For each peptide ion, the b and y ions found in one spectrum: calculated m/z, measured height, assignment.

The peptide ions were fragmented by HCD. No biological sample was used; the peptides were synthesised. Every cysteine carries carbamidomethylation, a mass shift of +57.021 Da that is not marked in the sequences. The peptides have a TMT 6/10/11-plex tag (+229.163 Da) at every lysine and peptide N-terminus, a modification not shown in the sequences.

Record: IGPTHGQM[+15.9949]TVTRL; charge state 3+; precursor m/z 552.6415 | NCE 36
132.102 1 y1
288.203 5 y2
343.254 12 b1
368.221 39 b5^2+
389.251 9 y3
396.732 43 b6^2+
400.276 20 b2
460.761 38 b7^2+
488.319 18 y4
497.328 3 b3
529.774 10 y9^2+
534.279 9 b8^2+
584.803 4 b9^2+
589.367 29 y5
598.376 100 b4
657.335 6 y12^2+
735.435 12 b5
736.402 18 y6
792.457 5 b6
864.461 6 y7
921.482 27 y8
1058.541 2 y9

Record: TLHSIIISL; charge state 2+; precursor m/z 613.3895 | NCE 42
110.071 17 immonium H
132.102 3 y1
219.134 8 y2
331.218 8 b1
332.218 1 y3
334.700 100 b4^2+
391.242 10 b5^2+
391.742 5 y7^2+
444.302 36 b2
445.302 7 y4
447.784 2 b6^2+
581.361 15 b3
668.393 24 b4
781.477 6 b5
782.477 3 y7
894.561 1 b6

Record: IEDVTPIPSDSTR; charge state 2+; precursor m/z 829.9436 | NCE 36
175.119 28 y1
276.167 5 y2
343.254 30 b1
363.199 85 y3
472.297 22 b2
478.226 4 y4
565.258 2 y5
587.324 100 b3
662.310 28 y6
686.392 30 b4
775.394 2 y7
787.440 38 b5
872.447 31 y8
884.493 6 b6
973.495 14 y9
997.577 19 b7
1072.563 31 y10
1187.590 9 y11
1296.688 4 b10
1316.633 9 y12
1484.768 3 b12

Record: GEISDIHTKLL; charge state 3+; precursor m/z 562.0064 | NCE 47
132.102 100 y1
287.192 4 b1
416.234 21 b2
529.318 8 b3
602.444 8 y3
616.350 7 b4
703.492 10 y4
731.377 63 b5
840.550 2 y5
844.461 7 b6

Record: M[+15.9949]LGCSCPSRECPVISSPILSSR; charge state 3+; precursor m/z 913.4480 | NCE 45
175.119 100 y1
262.151 18 y2
349.183 21 y3
377.206 11 b1
462.267 19 y4
480.280 6 y9^2+
547.311 7 b3
672.404 35 y6
707.342 5 b4
759.436 21 y7
792.335 11 b11^2+
846.468 47 y8
890.396 40 b13^2+
892.970 12 y16^2+
954.404 8 b6
959.552 35 y9
972.985 6 y17^2+
1016.501 8 y18^2+
1058.620 7 y10
1125.027 6 y20^2+
1155.673 57 y11
1315.704 28 y12
1444.746 8 y13

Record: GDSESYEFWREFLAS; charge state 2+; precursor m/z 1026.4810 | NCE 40
287.192 22 b1
402.219 79 b2
489.251 14 b3
618.293 47 b4
705.325 50 b5
722.383 12 y6
743.844 15 b10^2+
808.365 16 b11^2+
868.389 43 b6
881.899 8 b12^2+
908.462 14 y7
938.441 6 b13^2+
997.431 100 b7
1055.531 18 y8
1144.500 44 b8
1330.579 11 b9
1347.637 6 y10
1434.669 8 y11

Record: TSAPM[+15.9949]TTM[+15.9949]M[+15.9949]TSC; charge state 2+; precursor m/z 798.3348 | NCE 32
179.048 47 y1
266.081 46 y2
331.218 7 b1
367.128 14 y3
418.250 17 b2
489.287 100 b3
514.164 10 y4
586.340 4 b4
661.199 13 y5
733.375 35 b5
834.423 31 b6
935.471 43 b7
1082.506 27 b8
1107.383 8 y9
1229.541 8 b9

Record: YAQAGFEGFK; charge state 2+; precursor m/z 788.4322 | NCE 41
376.276 53 y1
393.234 100 b1
464.271 73 b2
523.344 19 y2
580.366 50 y3
592.329 72 b3
663.366 25 b4
709.408 18 y4
720.388 29 b5
856.477 8 y5
867.456 12 b6
913.498 16 y6
984.535 13 y7
996.499 10 b7
1053.520 6 b8
1112.594 3 y8
1183.631 6 y9
1200.589 2 b9

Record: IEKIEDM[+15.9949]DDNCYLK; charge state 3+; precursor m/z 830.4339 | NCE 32
343.254 12 b1
376.276 41 y1
406.731 1 y4^2+
415.281 11 b3^2+
471.823 11 b4^2+
472.297 9 b2
489.360 27 y2
536.344 23 b5^2+
593.858 100 b6^2+
652.423 21 y3
667.375 3 b7^2+
724.889 14 b8^2+
782.402 18 b9^2+
812.454 12 y4
829.555 2 b3
839.424 6 b10^2+
919.439 5 b11^2+
926.497 25 y5
942.639 2 b4
1000.971 4 b12^2+
1009.502 2 y12^2+
1041.524 15 y6
1057.513 3 b13^2+
1071.681 2 b5
1074.024 3 y13^2+
1156.551 5 y7
1186.708 3 b6
1303.586 4 y8

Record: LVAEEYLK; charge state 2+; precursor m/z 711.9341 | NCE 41
343.254 100 b1
376.276 56 y1
442.323 48 b2
489.360 25 y2
513.360 27 b3
642.402 35 b4
652.423 20 y3
771.445 45 b5
781.466 13 y4
910.508 9 y5
934.508 18 b6
981.545 15 y6
1047.592 4 b7
1080.614 10 y7